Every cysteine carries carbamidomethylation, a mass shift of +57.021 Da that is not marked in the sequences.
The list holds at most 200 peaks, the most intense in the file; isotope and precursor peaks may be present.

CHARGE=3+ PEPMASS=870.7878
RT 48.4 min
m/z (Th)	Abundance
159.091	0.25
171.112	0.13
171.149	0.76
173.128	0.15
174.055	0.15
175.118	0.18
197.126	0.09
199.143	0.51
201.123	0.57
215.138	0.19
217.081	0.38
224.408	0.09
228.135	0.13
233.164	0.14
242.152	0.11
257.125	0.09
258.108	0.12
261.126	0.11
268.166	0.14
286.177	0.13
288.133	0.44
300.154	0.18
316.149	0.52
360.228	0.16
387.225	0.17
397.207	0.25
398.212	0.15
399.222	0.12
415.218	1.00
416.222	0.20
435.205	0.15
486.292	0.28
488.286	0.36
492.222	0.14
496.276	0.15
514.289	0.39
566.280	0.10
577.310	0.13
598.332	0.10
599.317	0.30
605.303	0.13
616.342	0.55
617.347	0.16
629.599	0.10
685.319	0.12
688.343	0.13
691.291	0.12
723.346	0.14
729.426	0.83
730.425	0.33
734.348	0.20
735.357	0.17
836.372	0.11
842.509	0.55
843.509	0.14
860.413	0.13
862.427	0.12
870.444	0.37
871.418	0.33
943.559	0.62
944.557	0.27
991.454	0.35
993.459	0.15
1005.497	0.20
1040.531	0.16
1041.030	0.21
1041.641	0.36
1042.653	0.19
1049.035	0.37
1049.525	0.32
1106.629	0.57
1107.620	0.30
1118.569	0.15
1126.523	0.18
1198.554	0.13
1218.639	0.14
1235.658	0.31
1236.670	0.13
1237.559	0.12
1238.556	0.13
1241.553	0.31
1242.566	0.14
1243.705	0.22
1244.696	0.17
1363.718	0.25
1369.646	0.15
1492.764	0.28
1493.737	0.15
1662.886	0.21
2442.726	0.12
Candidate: VVSEVPW[Trp->Kynurenin]FGIEQEYTLLQQNVK
Posterior probability: 0.85
Monoisotopic mass: 2609.3377 Da; Precursor error: +1.5 ppm; Intensity explained: 66%; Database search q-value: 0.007; Neutral mass: 2609.342 Da; Order taken from the database: P6-F8, N20-K22
Annotation:
159.091  immonium W
171.112  int GI
171.149  a2
197.126  int VP
199.143  b2
215.138  int TL
217.081  int SE
242.152  int LQ
257.125  int QQ
258.108  int EQ
268.166  b3-H2O
286.177  b3
288.133  int PW[Trp->Kynurenin]
300.154  int GIE
316.149  int VSE
360.228  y3
387.225  a4
397.207  b4-H2O
415.218  b4
416.222  b4 13C
435.205  int PW[Trp->Kynurenin]F
486.292  a5
488.286  y4
492.222  int PW[Trp->Kynurenin]FG
496.276  b5-H2O
514.289  b5
599.317  y5-NH3
616.342  y5
617.347  y5 13C
729.426  y6
730.425  y6 13C
734.348  int PW[Trp->Kynurenin]FGIE
735.357  int PW[Trp->Kynurenin]FGIE 13C
842.509  y7
843.509  y7 13C
943.559  y8
944.557  y8 13C
1005.497  b9
1040.531  y17-NH3^2
1041.030  y17-NH3^2 13C
1049.035  y17^2
1106.629  y9
1118.569  b10
1218.639  y10-NH3
1235.658  y10
1236.670  y10 13C
1363.718  y11
1492.764  y12
1662.886  y14

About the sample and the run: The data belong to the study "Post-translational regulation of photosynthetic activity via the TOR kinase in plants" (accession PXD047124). Sample source (organism): Nicotiana benthamiana. Protein cleavage by trypsin. Measured on Q Exactive (HCD).